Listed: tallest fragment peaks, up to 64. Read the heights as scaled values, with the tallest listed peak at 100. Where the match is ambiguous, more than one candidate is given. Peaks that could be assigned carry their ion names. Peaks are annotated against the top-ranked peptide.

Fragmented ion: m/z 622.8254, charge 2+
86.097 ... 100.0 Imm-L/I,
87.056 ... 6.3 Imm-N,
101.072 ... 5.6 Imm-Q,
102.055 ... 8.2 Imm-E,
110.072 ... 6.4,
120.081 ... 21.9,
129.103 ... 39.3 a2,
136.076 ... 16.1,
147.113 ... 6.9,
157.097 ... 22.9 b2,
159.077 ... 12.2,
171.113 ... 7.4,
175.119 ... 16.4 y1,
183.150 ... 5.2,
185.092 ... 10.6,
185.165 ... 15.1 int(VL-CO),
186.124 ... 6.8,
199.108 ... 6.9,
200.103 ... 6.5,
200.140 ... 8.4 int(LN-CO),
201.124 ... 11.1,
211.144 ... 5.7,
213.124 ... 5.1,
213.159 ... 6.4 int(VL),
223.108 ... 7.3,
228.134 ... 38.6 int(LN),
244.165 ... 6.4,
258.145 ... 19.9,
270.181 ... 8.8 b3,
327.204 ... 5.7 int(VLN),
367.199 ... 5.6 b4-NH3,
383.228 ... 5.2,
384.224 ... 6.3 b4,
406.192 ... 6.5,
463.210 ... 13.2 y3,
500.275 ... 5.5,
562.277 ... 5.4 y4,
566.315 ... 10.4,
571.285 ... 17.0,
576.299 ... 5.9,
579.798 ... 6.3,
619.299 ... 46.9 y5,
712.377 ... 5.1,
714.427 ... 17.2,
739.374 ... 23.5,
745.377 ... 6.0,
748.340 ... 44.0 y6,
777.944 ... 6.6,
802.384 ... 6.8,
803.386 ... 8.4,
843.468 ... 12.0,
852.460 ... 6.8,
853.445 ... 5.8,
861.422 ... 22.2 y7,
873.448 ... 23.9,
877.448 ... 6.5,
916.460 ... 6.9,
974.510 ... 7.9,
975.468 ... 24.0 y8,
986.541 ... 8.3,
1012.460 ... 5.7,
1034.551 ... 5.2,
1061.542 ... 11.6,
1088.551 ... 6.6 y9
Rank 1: GVLNLEGVQC[+57.0215]R (99%)
Modifications: carbamidomethylation on C10
Chemical formula: C51H89N17O17S
Calculated mass: 1243.6343 Da
Share of listed intensity explained: 54%
Backbone bonds with an ion: 8 of 10
Termini: one end was not made by the enzyme
Order not shown by the fragments: G1-V2, Q9-C10

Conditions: The enzyme used for digestion was trypsin. For these measurements the instrument was Q Exactive and fragmentation was done by HCD.